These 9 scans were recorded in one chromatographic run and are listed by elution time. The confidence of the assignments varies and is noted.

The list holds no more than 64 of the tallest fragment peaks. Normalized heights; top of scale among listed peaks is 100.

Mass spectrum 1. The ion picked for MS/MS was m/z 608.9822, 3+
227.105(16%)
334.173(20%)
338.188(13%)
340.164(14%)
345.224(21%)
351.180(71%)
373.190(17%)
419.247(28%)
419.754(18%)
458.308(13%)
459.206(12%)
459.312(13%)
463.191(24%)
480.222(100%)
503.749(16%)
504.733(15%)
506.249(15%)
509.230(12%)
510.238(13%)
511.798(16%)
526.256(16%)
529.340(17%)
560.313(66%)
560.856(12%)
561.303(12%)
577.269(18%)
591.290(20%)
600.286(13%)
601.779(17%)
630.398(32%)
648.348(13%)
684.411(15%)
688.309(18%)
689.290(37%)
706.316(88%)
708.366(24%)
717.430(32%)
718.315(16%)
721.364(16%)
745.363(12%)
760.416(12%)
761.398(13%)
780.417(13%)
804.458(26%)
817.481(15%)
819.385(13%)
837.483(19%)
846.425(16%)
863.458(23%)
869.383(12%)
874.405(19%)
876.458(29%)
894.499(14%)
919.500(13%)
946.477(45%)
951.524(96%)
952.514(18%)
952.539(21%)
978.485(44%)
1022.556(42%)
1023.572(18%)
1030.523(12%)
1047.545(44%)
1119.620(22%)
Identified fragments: 529.340 (y5); 837.483 (y9); 419.247 (y9^2); 894.499 (y10 +G); 951.524 (y11 +G); 1022.556 (y12 +A); 1119.620 (y13 +P); 560.313 (y13^2); 351.180 (b3 +VNH); 480.222 (b4 +E); 577.269 (b5 +P); 706.316 (b6 +E); 874.405 (b8 +PA); 463.191 (b4-NH3); 688.309 (b6-H2O); 689.290 (b6-NH3); 227.105 (int EP)
Matches:
- VNHEPEPAGGAT[Dehydrated]PGATLPK (low, 60%)
- VNHEPEPAGGATPGAT[Dehydrated]LPK (very low, 20%)
- another sequence or form (very low, 20%)
The site of the modification is ambiguous.
Protein: Myc box-dependent-interacting protein 1 (BIN1, O00499) | Measured neutral mass: 1823.925 Da

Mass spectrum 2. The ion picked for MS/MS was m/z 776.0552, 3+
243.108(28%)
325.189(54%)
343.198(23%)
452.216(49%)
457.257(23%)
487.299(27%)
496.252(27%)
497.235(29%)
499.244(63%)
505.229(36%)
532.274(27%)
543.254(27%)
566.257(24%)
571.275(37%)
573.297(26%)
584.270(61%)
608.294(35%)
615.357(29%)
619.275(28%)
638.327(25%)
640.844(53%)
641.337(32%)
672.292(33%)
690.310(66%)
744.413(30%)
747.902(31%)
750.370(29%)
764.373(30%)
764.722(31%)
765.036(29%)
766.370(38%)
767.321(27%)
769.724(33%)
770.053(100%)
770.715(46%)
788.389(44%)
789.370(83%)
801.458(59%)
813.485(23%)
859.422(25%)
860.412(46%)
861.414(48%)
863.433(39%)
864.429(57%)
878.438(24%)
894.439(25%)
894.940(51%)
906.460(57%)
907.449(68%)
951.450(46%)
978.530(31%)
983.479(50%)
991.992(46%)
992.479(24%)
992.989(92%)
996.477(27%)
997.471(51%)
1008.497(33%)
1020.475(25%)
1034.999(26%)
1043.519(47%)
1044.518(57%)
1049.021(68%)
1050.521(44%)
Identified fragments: 505.229 (y4); 619.275 (y5 +N); 690.310 (y6 +A); 789.370 (y7 +V); 860.412 (y8 +A); 997.471 (y9 +H); 499.244 (y9^2); 640.844 (y12^2 +GLI); 747.902 (y14^2 +TI); 863.433 (y16^2 +C[Propionamide]G); 992.479 (y19^2 +GNS); 1049.021 (y20^2 +I); 343.198 (b3 +QTI); 672.292 (y6-H2O); 983.479 (y19-H2O^2); 325.189 (b3-H2O); 496.252 (b5-H2O); 497.235 (b5-NH3); 584.270 (b6-NH3); 770.053 (prec-H2O^3); 861.414 (y8 iso1)
Matches:
- QTIGNSC[Propionamide]GTIGLIHAVANN[Deamidated]QDK (moderate, 65%)
- QTIGNSC[Propionamide]GTIGLIHAVANNQ[Deamidated]DK (very low, 20%)
- QTIGNSC[Propionamide]GTIGLIHAVAN[Deamidated]NQDK (very low, 10%)
The site of the modification is ambiguous.
Protein: Ubiquitin carboxyl-terminal hydrolase isozyme L1 (UCHL1, P09936) | Measured neutral mass: 2325.144 Da

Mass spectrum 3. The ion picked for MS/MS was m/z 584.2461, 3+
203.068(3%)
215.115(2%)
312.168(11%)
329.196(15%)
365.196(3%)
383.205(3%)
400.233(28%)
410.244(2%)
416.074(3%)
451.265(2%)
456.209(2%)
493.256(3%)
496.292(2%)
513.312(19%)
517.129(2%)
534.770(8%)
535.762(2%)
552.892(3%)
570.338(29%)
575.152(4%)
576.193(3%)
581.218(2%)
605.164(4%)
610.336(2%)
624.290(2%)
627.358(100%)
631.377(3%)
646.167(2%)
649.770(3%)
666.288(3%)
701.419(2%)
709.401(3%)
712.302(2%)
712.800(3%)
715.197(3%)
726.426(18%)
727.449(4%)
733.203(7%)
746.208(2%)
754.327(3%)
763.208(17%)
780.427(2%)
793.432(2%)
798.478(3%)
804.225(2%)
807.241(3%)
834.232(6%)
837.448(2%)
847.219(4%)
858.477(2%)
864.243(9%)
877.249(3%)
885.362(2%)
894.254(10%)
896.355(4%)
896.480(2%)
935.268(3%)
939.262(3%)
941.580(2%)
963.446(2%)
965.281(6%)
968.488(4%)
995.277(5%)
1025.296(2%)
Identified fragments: 329.196 (y3 +PGR); 400.233 (y4 +A); 513.312 (y5 +L); 570.338 (y6 +G); 627.358 (y7 +G); 726.426 (y8 +V); 763.208 (b7); 894.254 (b8 +M); 1025.296 (b9 +M); 215.115 (y2-NH3); 312.168 (y3-NH3); 383.205 (y4-NH3); 496.292 (y5-NH3); 610.336 (y7-NH3); 709.401 (y8-NH3)
Matches:
- SYVSSGEMMVGGLAPGR and an iron(III) ion in place of three protons (+52.911 Da), position not fixed by the fragments (high, 90%)
Protein: Glial fibrillary acidic protein (GFAP, P14136) | Measured neutral mass: 1749.716 Da

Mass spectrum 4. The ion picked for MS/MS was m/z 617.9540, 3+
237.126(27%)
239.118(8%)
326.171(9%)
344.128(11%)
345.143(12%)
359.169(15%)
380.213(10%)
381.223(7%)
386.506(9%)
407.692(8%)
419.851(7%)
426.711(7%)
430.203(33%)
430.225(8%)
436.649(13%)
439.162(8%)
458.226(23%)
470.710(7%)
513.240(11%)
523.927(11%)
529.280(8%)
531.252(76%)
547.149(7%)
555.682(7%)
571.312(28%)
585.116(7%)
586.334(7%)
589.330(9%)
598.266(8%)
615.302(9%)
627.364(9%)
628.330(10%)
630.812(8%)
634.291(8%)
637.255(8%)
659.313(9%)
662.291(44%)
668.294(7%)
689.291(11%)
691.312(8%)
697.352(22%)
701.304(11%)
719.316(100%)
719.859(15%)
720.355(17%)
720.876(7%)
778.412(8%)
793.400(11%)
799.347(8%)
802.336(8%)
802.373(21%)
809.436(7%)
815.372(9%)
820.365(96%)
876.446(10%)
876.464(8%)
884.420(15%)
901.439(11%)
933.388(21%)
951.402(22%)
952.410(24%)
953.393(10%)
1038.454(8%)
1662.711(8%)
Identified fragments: 359.169 (y3 +DS[Dehydrated]R); 430.203 (y4 +A); 531.252 (y5 +T); 662.291 (y6 +M); 719.316 (y7 +G); 820.365 (y8 +T); 951.402 (y9 +M); 458.226 (b4); 571.312 (b5 +I); 628.330 (b6 +G); 802.373 (b7 +C[Propionamide]); 901.439 (b8 +V); 513.240 (y5-H2O); 701.304 (y7-H2O); 802.336 (y8-H2O); 933.388 (y9-H2O); 689.291 (y13-NH3^2); 326.171 (b3-H2O); 884.420 (b8-NH3); 345.143 (int TEN); 952.410 (y9 iso1)
Matches:
- ITENIGC[Propionamide]VMTGMTADS[Dehydrated]R (low, 45%)
- ITENIGC[Propionamide]VMTGMTAD[Dehydrated]SR (low, 40%)
The site of the modification is ambiguous.
Protein: Proteasome subunit alpha type-6 (PSMA6, P60900) | Measured neutral mass: 1850.840 Da

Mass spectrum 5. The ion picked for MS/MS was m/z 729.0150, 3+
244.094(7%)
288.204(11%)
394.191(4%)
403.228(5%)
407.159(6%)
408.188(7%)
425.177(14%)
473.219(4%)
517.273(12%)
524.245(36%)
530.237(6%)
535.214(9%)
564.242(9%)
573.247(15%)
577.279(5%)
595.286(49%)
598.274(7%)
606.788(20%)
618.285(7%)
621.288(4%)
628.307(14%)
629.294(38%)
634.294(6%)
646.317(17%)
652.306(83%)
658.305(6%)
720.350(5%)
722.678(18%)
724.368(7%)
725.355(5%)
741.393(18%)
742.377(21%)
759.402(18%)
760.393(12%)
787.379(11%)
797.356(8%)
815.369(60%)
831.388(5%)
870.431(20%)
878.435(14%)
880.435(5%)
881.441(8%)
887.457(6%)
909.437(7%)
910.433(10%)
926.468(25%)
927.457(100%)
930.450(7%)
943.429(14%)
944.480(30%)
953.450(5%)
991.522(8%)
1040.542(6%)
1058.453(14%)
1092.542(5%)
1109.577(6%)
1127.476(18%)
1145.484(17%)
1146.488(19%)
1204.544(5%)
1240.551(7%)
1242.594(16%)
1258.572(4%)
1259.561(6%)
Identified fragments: 288.204 (y2 +LR); 403.228 (y3 +D); 517.273 (y4 +N); 646.317 (y5 +E); 759.402 (y6 +L); 870.431 (y7 +Q[Ammonia-loss]); 927.457 (y8 +G); 1040.542 (y9 +I); 1242.594 (y11 +DS); 831.388 (y15^2); 425.177 (b4); 524.245 (b5 +V); 595.286 (b6 +A); 652.306 (b7 +G); 815.369 (b8 +Y); 408.188 (b8^2); 943.429 (b9 +Q); 1058.453 (b10 +D); 1145.484 (b11 +S); 573.247 (b11^2); 1258.572 (b12 +I); 658.305 (b13^2 +G); 628.307 (y5-H2O); 629.294 (y5-NH3); 741.393 (y6-H2O); 742.377 (y6-NH3); 909.437 (y8-H2O); 910.433 (y8-NH3); 577.279 (b6-H2O); 634.294 (b7-H2O); 797.356 (b8-H2O); 1127.476 (b11-H2O); 564.242 (b11-H2O^2); 1240.551 (b12-H2O); 787.379 (a8); 244.094 (int QD); 407.159 (int YQD); 1146.488 (b11 iso1)
Matches:
- HSAEVAGYQDSIGQ[Ammonia-loss]LENDLR (moderate, 70%)
- another sequence or form (very low, 30%)
Measured neutral mass: 2184.023 Da

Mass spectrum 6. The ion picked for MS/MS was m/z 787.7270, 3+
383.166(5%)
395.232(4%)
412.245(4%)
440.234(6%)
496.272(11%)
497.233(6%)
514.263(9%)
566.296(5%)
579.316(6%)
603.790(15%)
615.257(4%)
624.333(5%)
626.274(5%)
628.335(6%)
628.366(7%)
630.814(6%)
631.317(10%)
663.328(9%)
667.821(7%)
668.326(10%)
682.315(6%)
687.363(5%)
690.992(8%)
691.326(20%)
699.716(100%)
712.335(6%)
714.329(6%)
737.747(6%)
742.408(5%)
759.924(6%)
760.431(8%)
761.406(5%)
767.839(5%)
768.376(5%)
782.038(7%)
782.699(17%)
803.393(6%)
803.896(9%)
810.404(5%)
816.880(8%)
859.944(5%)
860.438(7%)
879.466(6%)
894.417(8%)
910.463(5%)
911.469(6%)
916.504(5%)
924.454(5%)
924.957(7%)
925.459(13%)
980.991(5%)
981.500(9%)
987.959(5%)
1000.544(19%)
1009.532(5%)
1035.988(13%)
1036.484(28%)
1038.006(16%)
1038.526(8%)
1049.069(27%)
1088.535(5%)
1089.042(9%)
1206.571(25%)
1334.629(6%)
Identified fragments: 395.232 (y3 +FTK); 663.328 (y5 +HM); 810.404 (y6 +F); 924.454 (y7 +N); 1206.571 (y10 +PGQ); 603.790 (y10^2); 1334.629 (y11 +Q); 667.821 (y11^2); 803.393 (y14^2 +ATV); 859.944 (y15^2 +L); 980.991 (y17^2 +IE); 1038.006 (y18^2 +N); 1088.535 (y19^2 +T); 514.263 (b5); 383.166 (b4-H2O); 497.233 (b5-NH3); 626.274 (b6-NH3); 910.463 (b9-H2O); 1009.532 (b10-H2O); 782.038 (prec-NH3^3); 668.326 (y11^2 iso1); 803.896 (y14^2 iso1); 981.500 (y17^2 iso1); 1089.042 (y19^2 iso1)
Matches:
- NATNIELATVQPGQNFHMFTK (very high, 99%)
Calculated mass: 2360.1583 Da | Mass error: +0.4 ppm | Matched intensity: 30% | Protein: Proteasome subunit alpha type-5 (PSMA5, P28066) | Measured neutral mass: 2360.159 Da

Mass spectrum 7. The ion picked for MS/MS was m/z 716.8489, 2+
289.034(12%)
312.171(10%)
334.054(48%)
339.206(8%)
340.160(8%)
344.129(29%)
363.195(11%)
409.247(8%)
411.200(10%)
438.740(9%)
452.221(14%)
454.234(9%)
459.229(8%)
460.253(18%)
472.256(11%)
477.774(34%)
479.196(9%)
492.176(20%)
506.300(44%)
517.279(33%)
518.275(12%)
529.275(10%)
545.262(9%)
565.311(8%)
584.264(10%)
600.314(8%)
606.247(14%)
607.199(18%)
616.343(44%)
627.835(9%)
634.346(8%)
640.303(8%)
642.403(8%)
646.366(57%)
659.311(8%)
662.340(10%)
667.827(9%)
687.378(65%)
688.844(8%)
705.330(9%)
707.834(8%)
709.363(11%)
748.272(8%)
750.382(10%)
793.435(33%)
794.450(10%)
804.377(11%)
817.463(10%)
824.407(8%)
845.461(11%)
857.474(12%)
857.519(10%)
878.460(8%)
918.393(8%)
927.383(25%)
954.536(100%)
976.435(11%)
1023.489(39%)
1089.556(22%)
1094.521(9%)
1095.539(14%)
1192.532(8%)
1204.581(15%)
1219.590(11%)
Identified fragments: 409.247 (y3 +YVK); 506.300 (y4 +P); 878.460 (y8); 1089.556 (y10 +PN); 1204.581 (y11 +D); 344.129 (b3 +PMD); 927.383 (b9); 659.311 (y12-H2O^2); 707.834 (prec-H2O^2)
Matches:
- PMDPNGLSDPYVK (moderate, 65%)
- another sequence or form (very low, 35%)
Measured neutral mass: 1431.683 Da

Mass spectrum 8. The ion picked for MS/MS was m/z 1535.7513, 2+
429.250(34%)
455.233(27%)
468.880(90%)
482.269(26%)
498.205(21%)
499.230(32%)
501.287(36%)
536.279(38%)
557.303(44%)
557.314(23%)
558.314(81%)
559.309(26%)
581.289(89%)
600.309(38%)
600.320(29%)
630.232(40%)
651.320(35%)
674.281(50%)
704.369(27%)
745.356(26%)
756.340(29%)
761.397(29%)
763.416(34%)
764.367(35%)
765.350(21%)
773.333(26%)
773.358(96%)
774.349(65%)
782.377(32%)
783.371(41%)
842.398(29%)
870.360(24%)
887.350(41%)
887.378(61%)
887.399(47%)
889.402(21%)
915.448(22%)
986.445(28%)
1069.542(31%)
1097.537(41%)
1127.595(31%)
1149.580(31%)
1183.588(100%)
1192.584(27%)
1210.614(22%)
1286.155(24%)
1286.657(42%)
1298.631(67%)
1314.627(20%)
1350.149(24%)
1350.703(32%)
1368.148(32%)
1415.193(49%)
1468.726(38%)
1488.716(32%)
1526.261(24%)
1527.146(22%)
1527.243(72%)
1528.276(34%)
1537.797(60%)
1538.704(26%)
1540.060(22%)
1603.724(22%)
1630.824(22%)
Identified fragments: 429.250 (y4); 557.303 (y6 +GA); 704.369 (y7 +F); 761.397 (y8 +G); 1069.542 (y12); 1183.588 (y14 +GG); 1603.724 (y18); 1149.580 (y25^2); 1286.155 (y27^2 +VC[Propionamide]); 1350.149 (y28^2 +Q); 773.358 (b6); 887.399 (b7 +N); 1097.537 (b9 +PI); 1210.614 (b10 +I); 1630.824 (b14); 581.289 (b5-H2O); 870.360 (b7-NH3); 1192.584 (b10-H2O); 745.356 (a6); 1527.243 (prec-NH3^2); 1286.657 (y27^2 iso1)
Matches:
- ELEQVC[Propionamide]NPIISGLYQ[Deamidated]GAGGPGPGGFGAQGPK (moderate, 75%)
- another sequence or form (very low, 25%)
Measured neutral mass: 3069.488 Da

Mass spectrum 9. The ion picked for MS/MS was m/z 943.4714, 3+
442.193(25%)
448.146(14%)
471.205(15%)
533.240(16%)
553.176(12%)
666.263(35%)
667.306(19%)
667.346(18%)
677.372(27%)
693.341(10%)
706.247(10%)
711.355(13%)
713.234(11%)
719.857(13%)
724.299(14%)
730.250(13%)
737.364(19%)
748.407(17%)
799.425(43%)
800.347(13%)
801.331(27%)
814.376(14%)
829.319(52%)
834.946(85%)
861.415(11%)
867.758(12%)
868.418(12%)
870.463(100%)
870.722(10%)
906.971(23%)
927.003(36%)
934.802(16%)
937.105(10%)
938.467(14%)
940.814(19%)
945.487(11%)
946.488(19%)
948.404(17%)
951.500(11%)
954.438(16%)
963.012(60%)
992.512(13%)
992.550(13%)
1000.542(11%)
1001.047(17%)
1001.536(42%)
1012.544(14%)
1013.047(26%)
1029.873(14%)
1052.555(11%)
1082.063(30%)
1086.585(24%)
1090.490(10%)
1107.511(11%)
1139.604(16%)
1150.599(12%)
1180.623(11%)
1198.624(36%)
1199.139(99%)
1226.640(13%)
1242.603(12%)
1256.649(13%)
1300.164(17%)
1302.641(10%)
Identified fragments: 667.346 (y5); 992.512 (y8 +PLD); 834.946 (y15^2); 870.463 (y16^2 +A); 927.003 (y17^2 +I); 1000.542 (y18^2 +F); 1082.063 (y19^2 +Y); 867.758 (y22^3 +C[Trioxidation]C[Propionamide]L); 553.176 (b4); 666.263 (b5 +L); 829.319 (b6 +Y); 801.331 (a6); 1001.047 (y18^2 iso1)
Matches:
- VQC[Trioxidation]C[Propionamide]LYFIAPSGHGLKPLDIEFMK (low, 40%)
- another sequence or form (low, 60%)
Measured neutral mass: 2827.392 Da

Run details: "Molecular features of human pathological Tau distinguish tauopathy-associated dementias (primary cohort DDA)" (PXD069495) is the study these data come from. Sample from Homo sapiens. Recorded for this sample: material: cerebral cortex; clinical group: Alzheimer disease; extract: sarkosyl-insoluble fraction. Protease: trypsin. Instrument of acquisition: timsTOF Pro.